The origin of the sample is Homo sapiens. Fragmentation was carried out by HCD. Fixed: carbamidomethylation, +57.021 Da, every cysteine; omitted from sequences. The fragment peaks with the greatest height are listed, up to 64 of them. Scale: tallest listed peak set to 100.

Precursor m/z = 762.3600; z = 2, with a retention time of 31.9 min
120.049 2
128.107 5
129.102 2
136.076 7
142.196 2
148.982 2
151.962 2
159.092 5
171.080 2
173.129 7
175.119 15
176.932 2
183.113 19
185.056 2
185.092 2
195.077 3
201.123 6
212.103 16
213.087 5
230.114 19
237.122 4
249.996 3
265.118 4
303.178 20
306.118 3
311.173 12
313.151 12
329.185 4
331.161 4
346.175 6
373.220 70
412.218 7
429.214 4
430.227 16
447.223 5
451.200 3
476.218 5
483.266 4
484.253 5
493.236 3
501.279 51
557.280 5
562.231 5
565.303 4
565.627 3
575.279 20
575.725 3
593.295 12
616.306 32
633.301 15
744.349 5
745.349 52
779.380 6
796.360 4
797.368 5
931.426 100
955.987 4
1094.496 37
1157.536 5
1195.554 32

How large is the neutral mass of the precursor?
Mass (neutral) 1522.705 Da, computed as (m/z − 1.00728) × 2.

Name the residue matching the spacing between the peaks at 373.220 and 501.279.
It works out to 128.059, which fits glutamine (Q) (residue mass 128.059).

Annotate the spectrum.
175.119 = y1, 373.220 = y3, 501.279 = y4, 616.306 = y5, 745.349 = y6, 931.426 = y7, 1094.496 = y8, 1195.554 = y9, 201.123 = b2, 329.185 = b3, 430.227 = b4, 593.295 = b5, 779.380 = b6, 483.266 = y4-H2O, 484.253 = y4-NH3, 183.113 = b2-H2O, 311.173 = b3-H2O, 412.218 = b4-H2O, 575.279 = b5-H2O, 173.129 = a2, 565.303 = a5, 212.103 = internal TQ-H2O, 230.114 = internal TQ, 237.122 = internal TY-CO, 265.118 = internal TY, 313.151 = internal TQT-H2O, 331.161 = internal TQT, 451.200 = internal TYW, 136.076 = Imm-Y, 159.092 = Imm-W

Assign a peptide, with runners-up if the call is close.
VTQTYWEDQPTR (firm, 99%)

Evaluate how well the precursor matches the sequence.
Theoretical m/z 762.3599; mass error +0.1 ppm.